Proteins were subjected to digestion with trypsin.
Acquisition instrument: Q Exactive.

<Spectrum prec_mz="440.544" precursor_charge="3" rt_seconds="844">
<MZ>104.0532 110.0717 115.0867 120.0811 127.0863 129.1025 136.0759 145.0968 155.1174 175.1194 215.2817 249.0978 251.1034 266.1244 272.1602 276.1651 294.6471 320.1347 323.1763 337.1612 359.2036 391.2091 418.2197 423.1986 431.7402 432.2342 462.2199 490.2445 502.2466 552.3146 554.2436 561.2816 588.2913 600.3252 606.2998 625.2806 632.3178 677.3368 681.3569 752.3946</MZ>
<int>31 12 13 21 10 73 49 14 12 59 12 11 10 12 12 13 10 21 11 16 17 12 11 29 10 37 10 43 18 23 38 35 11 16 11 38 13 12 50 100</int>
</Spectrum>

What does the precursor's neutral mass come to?
That works out to 1318.610 Da: (m/z − 1.00728) × 3.

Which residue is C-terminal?
Arginine (R)

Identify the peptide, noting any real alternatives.
1) QHAVTSAAMM[+15.9949]TR [0.95]
2) QHAVTSAAM[+15.9949]MTR [0.05]
The peaks do not settle the modification site.

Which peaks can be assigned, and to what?
104.0532 is M immonium, 110.0717 is H immonium, 175.1194 is y1, 249.0978 is b2-NH3, 266.1244 is b2, 272.1602 is int AVT, 276.1651 is y2, 320.1347 is b3-NH3, 337.1612 is b3, 359.2036 is y3-CH4SO, 418.2197 is b4-H2O, 423.1986 is y3, 490.2445 is y4-CH4SO, 554.2436 is y4, 561.2816 is y5-CH4SO, 606.2998 is b6-H2O, 625.2806 is y5, 632.3178 is y6-CH4SO, 677.3368 is b7-H2O

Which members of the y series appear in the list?
y1, y2, y3, y4 and y5.